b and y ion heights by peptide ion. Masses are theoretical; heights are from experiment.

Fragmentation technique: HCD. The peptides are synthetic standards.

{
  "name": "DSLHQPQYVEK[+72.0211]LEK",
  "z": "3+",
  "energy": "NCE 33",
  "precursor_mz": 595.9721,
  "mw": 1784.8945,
  "masses": [147.113,203.066,276.155,291.138,316.150,339.664,389.239,403.693,409.237,453.209,485.225,581.268,589.356,678.321,718.398,806.379,817.467,820.402,969.442,980.530,1205.641],
  "heights": [32.2,24.9,15.4,4.0,11.0,9.8,28.3,18.4,5.8,23.4,4.6,100.0,44.2,17.0,98.2,46.7,71.6,5.4,19.7,71.2,9.4],
  "annotation": ["y1","b2","y2","b5++","b3","b6++","y3","b7++","y6++","b4","b8++","b5","y4","b6","y5","b7","y6","b13++","b8","y7","y9"]
}

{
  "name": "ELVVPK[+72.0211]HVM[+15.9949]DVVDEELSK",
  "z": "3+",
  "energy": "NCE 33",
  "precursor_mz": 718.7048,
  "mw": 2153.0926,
  "masses": [147.113,234.145,243.134,342.202,347.229,476.271,605.314,708.837,720.341,808.895,819.409,857.422,906.956,918.478,1033.505,1180.540,1279.609,1416.667],
  "heights": [21.6,35.9,89.2,29.0,25.2,13.1,19.9,26.1,17.1,11.1,20.9,100.0,36.3,18.0,11.0,12.1,18.0,15.3],
  "annotation": ["y1","y2","b2","b3","y3","y4","y5","y12++","y6","y13++","y7","y14++","y15++","y8","y9","y10","y11","y12"]
}

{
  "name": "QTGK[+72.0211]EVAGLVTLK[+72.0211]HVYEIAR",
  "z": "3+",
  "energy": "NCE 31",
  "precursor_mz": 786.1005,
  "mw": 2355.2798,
  "masses": [175.119,230.114,246.156,287.135,326.177,358.185,359.240,422.214,444.240,487.251,488.283,528.290,544.298,578.814,600.840,616.294,651.346,700.898,715.362,750.414,757.440,785.951,821.470,843.421,871.004,887.473,935.525,956.505,999.531,1035.583,1055.573,1064.094,1087.589,1114.618,1156.621,1200.674,1301.721,1400.790,1513.874,1570.895,1641.932,1741.001],
  "heights": [27.9,35.0,13.0,44.9,3.2,0.8,15.8,0.3,18.3,6.9,24.3,6.9,32.2,1.0,10.6,4.3,83.3,18.3,1.7,45.8,15.2,62.8,81.8,8.7,42.3,100.0,50.9,1.8,4.0,4.3,1.0,5.8,45.8,2.7,1.2,17.9,60.4,20.8,1.9,13.8,4.9,3.4],
  "annotation": ["y1","b2","y2","b3","y5++","b6++","y3","b8++","y7++","b4","y4","b10++","y8++","b11++","y9++","b5","y5","y11++","b6","y6","y12++","y13++","y14++","b8","y15++","y7","y16++","b9","b17++","y17++","b10","y18++","y8","y19++","b11","y9","y10","y11","y12","y13","y14","y15"]
}

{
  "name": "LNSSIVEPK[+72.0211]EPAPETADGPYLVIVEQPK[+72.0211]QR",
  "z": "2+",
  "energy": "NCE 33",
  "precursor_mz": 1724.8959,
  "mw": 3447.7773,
  "masses": [175.119,600.346,728.405,857.448,956.516,1069.600,1168.668,1598.890],
  "heights": [25.8,100.0,51.1,51.1,58.7,46.2,27.8,37.6],
  "annotation": ["y1","y4","y5","y6","y7","y8","y9","y13"]
}

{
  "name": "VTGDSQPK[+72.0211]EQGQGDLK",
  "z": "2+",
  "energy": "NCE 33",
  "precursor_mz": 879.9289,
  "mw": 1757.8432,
  "masses": [147.113,201.123,258.145,260.197,373.172,432.245,586.301,588.262,617.325,745.384,830.395,874.427,1074.543,1171.595,1386.686,1558.734],
  "heights": [16.3,14.8,5.7,11.1,13.8,10.1,14.9,5.7,23.6,11.6,4.2,14.3,7.9,100.0,4.1,4.3],
  "annotation": ["y1","b2","b3","y2","b4","y4","y10++","b6","y6","y7","y15++","y8","y9","y10","y12","y14"]
}

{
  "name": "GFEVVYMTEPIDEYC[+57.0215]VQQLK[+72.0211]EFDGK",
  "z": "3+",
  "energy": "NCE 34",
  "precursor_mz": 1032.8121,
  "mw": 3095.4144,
  "masses": [147.113,204.134,205.097,319.161,334.140,433.208,466.230,532.277,595.272,695.340,795.388,826.380,908.472,1036.531,1164.589,1263.658],
  "heights": [5.9,48.5,99.5,45.4,100.0,66.8,52.4,21.8,63.7,10.6,69.8,8.1,46.9,28.2,28.1,26.3],
  "annotation": ["y1","y2","b2","y3","b3","b4","y4","b5","y5","b6","y6","b7","y7","y8","y9","y10"]
}

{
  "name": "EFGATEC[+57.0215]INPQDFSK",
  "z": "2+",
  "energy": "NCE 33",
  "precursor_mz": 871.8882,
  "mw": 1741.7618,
  "masses": [147.113,234.145,277.118,334.140,381.213,405.177,496.240,506.225,554.758,624.299,635.267,721.352,795.298,835.394,908.382,948.479,1022.425,1108.509,1237.552,1338.599,1409.637,1466.658],
  "heights": [5.3,12.2,6.2,13.0,14.1,3.6,19.5,3.7,0.4,4.9,2.0,100.0,1.1,48.4,1.1,19.1,0.9,33.6,22.9,25.5,4.4,11.7],
  "annotation": ["y1","y2","b2","b3","y3","b4","y4","b5","y9++","y5","b6","y6","b7","y7","b8","y8","b9","y9","y10","y11","y12","y13"]
}